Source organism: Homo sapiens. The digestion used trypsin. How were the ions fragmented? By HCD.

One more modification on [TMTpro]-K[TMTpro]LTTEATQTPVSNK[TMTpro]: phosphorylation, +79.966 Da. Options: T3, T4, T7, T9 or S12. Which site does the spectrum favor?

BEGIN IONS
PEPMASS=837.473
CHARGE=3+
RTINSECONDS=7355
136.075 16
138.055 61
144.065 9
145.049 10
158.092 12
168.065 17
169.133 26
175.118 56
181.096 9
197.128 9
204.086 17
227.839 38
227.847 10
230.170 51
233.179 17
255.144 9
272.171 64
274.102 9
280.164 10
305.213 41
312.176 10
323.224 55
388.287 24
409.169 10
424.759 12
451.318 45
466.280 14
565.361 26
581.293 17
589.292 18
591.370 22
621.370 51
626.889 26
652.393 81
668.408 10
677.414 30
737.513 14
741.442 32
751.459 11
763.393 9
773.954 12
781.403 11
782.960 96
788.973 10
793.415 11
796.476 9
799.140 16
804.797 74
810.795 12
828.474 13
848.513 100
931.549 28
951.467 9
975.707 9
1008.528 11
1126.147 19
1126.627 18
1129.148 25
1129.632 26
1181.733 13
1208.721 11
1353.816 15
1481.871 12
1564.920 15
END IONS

b7 2+ at 677.414, b8 2+ at 741.442 and b7 at 1353.816: consistent with T9, not with T7. Looking at y5 2+ at 424.759, y3 at 652.393 and y5 at 848.513, the match is with T9, not with S12. The modification must be on T9, not on T4, to fit b6 2+ at 626.889, b7 2+ at 677.414 and b8 2+ at 741.442. The modified residue is T9: [TMTpro]-K[TMTpro]LTTEATQT[Phospho]PVSNK[TMTpro].

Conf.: very high
Peaks accounted for: 305.213 is intact tag; 424.759 is y5 2+; 451.318 is y1; 466.280 is y6-H3PO4 2+; 565.361 is y2; 591.370 is b5 2+; 626.889 is b6 2+; 652.393 is y3; 668.408 is b7-H2O 2+; 677.414 is b7 2+; 737.513 is b1; 741.442 is b8 2+; 751.459 is y4; 782.960 is b9-H3PO4 2+; 848.513 is y5; 931.549 is y6-H3PO4; 1181.733 is b5; 1353.816 is b7; 1481.871 is b8; 1564.920 is b9-H3PO4